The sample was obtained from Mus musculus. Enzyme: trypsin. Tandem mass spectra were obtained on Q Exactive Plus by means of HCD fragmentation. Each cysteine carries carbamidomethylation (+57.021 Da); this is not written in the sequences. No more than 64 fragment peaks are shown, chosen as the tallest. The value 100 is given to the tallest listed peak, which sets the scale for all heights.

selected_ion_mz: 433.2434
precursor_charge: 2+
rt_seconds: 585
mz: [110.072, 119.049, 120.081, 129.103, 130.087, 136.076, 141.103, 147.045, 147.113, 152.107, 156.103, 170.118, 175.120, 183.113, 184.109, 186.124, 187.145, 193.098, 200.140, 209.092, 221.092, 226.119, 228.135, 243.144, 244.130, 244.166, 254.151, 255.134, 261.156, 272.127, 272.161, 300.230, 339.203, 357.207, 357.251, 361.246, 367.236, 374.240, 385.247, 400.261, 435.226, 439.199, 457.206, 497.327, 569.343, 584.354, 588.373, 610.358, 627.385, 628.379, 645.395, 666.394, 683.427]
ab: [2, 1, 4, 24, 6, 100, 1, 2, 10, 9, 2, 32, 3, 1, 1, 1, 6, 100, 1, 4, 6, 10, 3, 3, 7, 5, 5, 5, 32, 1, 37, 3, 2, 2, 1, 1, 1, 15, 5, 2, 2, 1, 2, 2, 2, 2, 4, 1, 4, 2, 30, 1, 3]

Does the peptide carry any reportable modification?
Yes, hydroxyisobutyrylation on K4.

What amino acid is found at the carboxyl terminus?
Lysine [K].

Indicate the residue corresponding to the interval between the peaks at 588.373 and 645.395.
For a gap of 57.022, the match is glycine (G), with residue mass 57.021.

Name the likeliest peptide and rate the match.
{"GYGK[hydroxyisobutyryl]INK": "90%"}

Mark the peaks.
193.098  a2
136.076  Imm-Y
272.161  int GK[hydroxyisobutyryl]
261.156  y2
645.395  y5
129.103  y1-H2O
374.240  y3
147.113  y1
244.130  y2-NH3
130.087  y1-NH3
221.092  b2
385.247  int GK[hydroxyisobutyryl]I
244.166  int GK[hydroxyisobutyryl]-CO
588.373  y4
243.144  y2-H2O
228.135  int IN
435.226  int YGK[hydroxyisobutyryl]
200.140  int IN-CO

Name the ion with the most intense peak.
The peak at m/z 193.098 is the ion a2, which here means the first 2 residues (GY), charge 1+, minus CO.

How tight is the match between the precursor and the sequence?
The expected m/z is 433.2425, making the error +2.0 ppm.

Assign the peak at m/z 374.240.
At m/z 374.240: y3, corresponding to the last 3 residues (INK), charge 1+.

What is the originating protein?
Large ribosomal subunit protein uL30 (Rpl7, P14148), residues 180 to 186.